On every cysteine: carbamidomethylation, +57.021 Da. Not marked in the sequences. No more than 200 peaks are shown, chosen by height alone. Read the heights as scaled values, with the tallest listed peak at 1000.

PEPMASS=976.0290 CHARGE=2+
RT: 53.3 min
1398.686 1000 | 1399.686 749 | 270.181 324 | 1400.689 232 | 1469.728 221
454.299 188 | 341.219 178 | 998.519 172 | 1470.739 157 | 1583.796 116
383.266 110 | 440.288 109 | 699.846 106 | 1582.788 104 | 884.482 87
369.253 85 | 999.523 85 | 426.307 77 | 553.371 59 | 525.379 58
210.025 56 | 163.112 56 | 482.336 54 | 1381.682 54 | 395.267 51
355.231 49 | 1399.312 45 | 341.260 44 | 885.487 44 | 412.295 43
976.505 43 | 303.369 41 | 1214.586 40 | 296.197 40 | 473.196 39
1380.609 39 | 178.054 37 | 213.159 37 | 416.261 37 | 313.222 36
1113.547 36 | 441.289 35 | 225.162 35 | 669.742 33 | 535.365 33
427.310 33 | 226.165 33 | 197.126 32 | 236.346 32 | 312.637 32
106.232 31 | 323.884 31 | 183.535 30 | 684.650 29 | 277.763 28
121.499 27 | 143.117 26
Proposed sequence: VGLVLAPSTDNPELEAAVR
Confidence: 99%
Modifications: none
Formula: C85H143N23O29
Bond coverage: 9 of 18
Precursor neutral mass: 1950.043 Da
Stretches of unproven order: V1-L3, P7-S8, P12-E15, A16-R19
Matched peaks:
* 1398.686 = y13
* 1399.686 = y13 isotope
* 270.181 = b3
* 1400.689 = y13 2nd isotope
* 1469.728 = y14
* 998.519 = y9
* 1470.739 = y14 isotope
* 1583.796 = y15 isotope
* 383.266 = int. GLVL
* 699.846 = y13++
* 1582.788 = y15
* 884.482 = y8
* 369.253 = b4
* 999.523 = y9 isotope
* 553.371 = b6
* 482.336 = b5
* 1381.682 = y13-NH3
* 885.487 = y8 isotope
* 1214.586 = y11
* 213.159 = int. LV
* 416.261 = y4
* 1113.547 = y10
* 535.365 = b6-H2O

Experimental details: The proteins were cleaved with trypsin. Acquired on Q Exactive with HCD.